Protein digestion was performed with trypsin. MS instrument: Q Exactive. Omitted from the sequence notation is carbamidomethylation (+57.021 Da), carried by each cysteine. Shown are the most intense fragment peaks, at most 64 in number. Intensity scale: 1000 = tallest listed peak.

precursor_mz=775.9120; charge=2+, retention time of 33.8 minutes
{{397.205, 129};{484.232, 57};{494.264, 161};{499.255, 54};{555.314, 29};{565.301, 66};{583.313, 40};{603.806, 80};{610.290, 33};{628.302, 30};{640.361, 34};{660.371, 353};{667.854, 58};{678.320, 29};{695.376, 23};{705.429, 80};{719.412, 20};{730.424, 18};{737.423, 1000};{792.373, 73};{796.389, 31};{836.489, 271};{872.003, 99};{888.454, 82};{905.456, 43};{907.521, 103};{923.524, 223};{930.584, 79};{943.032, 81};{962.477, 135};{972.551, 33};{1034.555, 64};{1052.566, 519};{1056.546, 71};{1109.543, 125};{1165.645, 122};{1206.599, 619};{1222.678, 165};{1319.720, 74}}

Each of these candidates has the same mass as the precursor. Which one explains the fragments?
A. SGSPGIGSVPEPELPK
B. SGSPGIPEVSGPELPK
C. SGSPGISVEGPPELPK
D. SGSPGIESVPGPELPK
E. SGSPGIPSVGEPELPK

Result: D, SGSPGIESVPGPELPK.

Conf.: very strong, 99%
Annotated peaks: y(6) (640.361), y(7) (737.423), y(8) (836.489), y(9) (923.524), y(10) (1052.566), y(11) (1165.645), y(12) (1222.678), y(13) (1319.720), y(13)^2+ (660.371), b(6) (499.255), b(7) (628.302), y(7)-H2O (719.412), y(10)-H2O (1034.555), y(14)-NH3^2+ (695.376), b(7)-H2O (610.290), b(9)-H2O (796.389), PGPEL internal (494.264), PGIESV internal (583.313)